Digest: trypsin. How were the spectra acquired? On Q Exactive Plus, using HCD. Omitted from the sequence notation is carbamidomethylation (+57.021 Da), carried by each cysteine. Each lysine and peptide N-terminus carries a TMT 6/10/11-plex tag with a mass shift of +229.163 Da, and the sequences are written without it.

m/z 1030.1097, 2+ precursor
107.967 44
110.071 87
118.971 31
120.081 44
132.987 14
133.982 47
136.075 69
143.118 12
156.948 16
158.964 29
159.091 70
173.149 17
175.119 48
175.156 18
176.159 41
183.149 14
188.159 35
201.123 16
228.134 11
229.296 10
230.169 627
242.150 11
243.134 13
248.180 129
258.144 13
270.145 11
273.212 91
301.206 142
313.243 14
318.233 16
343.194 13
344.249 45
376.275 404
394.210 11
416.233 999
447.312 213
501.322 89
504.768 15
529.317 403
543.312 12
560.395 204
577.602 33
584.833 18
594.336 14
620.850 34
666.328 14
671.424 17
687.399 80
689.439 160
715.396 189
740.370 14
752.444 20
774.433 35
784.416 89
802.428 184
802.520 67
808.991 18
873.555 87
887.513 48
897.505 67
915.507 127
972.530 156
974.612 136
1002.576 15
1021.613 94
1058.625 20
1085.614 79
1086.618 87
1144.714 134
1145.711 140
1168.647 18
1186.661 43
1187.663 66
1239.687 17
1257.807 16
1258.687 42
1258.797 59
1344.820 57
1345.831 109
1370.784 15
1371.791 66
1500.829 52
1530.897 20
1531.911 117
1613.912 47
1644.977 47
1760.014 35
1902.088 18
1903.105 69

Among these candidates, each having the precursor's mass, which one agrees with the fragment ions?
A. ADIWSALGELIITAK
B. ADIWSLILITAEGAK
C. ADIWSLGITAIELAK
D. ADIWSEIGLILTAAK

Answer: C
Matched b and y ions stand at 10 for A, 12 for B, 20 for C and 10 for D.

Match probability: 99%
Labelled peaks: 159.091 = immonium W; 201.123 = internal SL; 230.169 = cleaved tag; 243.134 = internal IE; 258.144 = internal SLG; 273.212 = a1; 301.206 = b1; 343.194 = internal GITA; 376.275 = y1; 416.233 = b2; 447.312 = y2; 501.322 = a3; 529.317 = b3; 560.395 = y3; 671.424 = y4-H2O; 687.399 = a4; 689.439 = y4; 715.396 = b4; 774.433 = a5; 784.416 = b5-H2O; 802.428 = b5; 802.520 = y5; 873.555 = y6; 887.513 = a6; 897.505 = b6-H2O; 915.507 = b6; 972.530 = b7; 974.612 = y7; 1085.614 = b8; 1086.618 = b8 isotope; 1144.714 = y9; 1145.711 = y9 isotope; 1168.647 = b9-H2O; 1186.661 = b9; 1239.687 = b10-H2O; 1344.820 = y11; 1370.784 = b11; 1530.897 = y12